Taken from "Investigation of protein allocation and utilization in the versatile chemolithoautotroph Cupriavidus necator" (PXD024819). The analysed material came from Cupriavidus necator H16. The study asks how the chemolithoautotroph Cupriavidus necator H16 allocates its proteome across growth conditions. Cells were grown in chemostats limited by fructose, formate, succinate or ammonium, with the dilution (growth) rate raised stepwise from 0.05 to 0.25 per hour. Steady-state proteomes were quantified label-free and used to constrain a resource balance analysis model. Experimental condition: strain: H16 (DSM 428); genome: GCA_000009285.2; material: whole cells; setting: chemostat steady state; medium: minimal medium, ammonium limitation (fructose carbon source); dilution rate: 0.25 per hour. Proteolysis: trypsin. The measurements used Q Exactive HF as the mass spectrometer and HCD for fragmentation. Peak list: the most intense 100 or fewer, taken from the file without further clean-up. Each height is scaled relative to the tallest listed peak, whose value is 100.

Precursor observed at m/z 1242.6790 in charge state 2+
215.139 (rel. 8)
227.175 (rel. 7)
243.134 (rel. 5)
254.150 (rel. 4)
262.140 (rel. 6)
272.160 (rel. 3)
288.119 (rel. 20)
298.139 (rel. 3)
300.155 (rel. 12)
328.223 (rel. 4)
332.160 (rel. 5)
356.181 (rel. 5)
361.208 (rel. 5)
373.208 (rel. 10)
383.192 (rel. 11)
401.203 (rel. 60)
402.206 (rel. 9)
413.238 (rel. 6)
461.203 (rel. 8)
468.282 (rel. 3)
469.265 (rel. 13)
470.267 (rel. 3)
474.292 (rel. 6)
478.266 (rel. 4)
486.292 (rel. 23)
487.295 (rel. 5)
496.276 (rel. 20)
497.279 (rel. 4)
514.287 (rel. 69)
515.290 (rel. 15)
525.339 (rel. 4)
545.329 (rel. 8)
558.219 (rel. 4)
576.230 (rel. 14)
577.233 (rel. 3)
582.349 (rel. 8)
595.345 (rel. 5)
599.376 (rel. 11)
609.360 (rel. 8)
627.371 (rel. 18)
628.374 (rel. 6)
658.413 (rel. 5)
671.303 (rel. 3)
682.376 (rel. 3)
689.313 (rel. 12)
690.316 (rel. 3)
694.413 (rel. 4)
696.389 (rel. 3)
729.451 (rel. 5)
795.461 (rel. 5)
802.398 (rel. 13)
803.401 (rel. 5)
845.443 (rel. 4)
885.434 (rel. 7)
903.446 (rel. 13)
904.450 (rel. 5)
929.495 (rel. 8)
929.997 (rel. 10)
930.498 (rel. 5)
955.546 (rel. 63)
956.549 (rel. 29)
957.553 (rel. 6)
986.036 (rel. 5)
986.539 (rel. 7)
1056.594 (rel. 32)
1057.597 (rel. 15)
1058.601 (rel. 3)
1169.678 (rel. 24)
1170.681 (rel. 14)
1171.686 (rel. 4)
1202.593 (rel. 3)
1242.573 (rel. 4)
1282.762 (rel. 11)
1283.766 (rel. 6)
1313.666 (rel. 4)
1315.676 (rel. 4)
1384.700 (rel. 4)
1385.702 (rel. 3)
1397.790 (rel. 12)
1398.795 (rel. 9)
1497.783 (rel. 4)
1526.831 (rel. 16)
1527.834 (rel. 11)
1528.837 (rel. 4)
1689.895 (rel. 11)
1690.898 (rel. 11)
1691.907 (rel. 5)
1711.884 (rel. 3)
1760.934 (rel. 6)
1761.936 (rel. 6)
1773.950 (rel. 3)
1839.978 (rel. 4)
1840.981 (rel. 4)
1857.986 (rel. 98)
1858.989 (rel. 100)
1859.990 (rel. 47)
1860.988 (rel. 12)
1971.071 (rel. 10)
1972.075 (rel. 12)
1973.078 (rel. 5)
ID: ITGEILPAYEDILTPEALALVDK, probability 99%
Modifications: none | Monoisotopic mass: 2483.3411 Da | Error: +1.0 ppm | Explained intensity: 89% | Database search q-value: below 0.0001 | Neutral mass: 2483.343 Da | Residues whose order the peaks leave open: I1-T2, P15-E16, D22-K23
Assignments: b2 = 215.139; IL internal = 227.175; EI internal = 243.134; b3-H2O = 254.150; y2 = 262.140; b3 = 272.160; TGE internal = 288.119; PEA internal = 298.139; GEI internal = 300.155; ILT internal = 328.223; PAY internal = 332.160; y3 = 361.208; a4 = 373.208; b4-H2O = 383.192; b4 = 401.203; b4 M+1 = 402.206; GEIL internal = 413.238; PAYE internal = 461.203; y4 = 474.292; a5 = 486.292; a5 M+1 = 487.295; b5-H2O = 496.276; b5-H2O M+1 = 497.279; b5 = 514.287; b5 M+1 = 515.290; y5 = 545.329; PAYED internal = 576.230; PAYED internal M+1 = 577.233; PEALAL internal = 595.345; a6 = 599.376; b6-H2O = 609.360; b6 = 627.371; b6 M+1 = 628.374; y6 = 658.413; PAYEDI internal = 689.313; PAYEDI internal M+1 = 690.316; y7 = 729.451; b8 = 795.461; y15++ = 845.443; y17++ = 929.495; y17++ M+1 = 929.997; y17++ M+2 = 930.498; y9 = 955.546; y9 M+1 = 956.549; y9 M+2 = 957.553; y18++ = 986.036; y18++ M+1 = 986.539; y10 = 1056.594; y10 M+1 = 1057.597; y10 M+2 = 1058.601; y11 = 1169.678; y11 M+1 = 1170.681; y11 M+2 = 1171.686; b11 = 1202.593; y12 = 1282.762; y12 M+1 = 1283.766; b12 = 1315.676; y13 = 1397.790; y13 M+1 = 1398.795; y14 = 1526.831; y14 M+1 = 1527.834; y14 M+2 = 1528.837; y15 = 1689.895; y15 M+1 = 1690.898; y15 M+2 = 1691.907; y16 = 1760.934; y16 M+1 = 1761.936; y17-H2O = 1839.978; y17-H2O M+1 = 1840.981; y17 = 1857.986; y17 M+1 = 1858.989; y17 M+2 = 1859.990; y17 M+3 = 1860.988; y18 = 1971.071; y18 M+1 = 1972.075; y18 M+2 = 1973.078